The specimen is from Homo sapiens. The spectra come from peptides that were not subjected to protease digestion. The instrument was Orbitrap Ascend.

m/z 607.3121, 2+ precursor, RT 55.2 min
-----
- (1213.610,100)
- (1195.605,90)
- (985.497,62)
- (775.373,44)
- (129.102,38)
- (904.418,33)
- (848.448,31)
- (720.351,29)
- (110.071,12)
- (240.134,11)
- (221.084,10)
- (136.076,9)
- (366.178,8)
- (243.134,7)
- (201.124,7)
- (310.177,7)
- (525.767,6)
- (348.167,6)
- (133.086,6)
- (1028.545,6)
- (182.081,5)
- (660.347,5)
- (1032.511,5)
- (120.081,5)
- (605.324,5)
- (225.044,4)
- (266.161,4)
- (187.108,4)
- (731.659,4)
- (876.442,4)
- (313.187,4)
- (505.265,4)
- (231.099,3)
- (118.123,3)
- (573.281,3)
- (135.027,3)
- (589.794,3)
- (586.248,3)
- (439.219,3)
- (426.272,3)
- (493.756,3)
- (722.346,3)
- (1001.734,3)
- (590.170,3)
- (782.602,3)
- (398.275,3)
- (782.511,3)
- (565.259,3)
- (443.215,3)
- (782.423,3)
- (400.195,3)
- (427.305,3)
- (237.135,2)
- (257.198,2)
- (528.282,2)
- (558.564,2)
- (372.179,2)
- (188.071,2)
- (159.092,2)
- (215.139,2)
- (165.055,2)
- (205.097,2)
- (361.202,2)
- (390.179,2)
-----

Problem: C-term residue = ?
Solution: W, that is, tryptophan.

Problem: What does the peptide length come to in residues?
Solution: A total of 9 residues.

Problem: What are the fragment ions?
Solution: 205.097 y1 | 361.202 y2 | 605.324 y4 | 720.351 y5 | 848.448 y6 | 985.497 y7 | 366.178 b3 | 505.265 b8^2 | 348.167 b3-H2O | 201.124 a2 | 1213.610 precursor | 110.071 imm(H) | 159.092 imm(W)

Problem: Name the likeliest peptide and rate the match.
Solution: EVHKDMIRW
Assignment confidence: 0.99
Further peaks fit a co-eluting peptide: NERLFDEKY (2+), giving 182.081 y1 | 310.177 y2 | 400.195 b3 | 439.219 y3 | 660.347 b5 | 775.373 b6 | 904.418 b7 | 1032.511 b8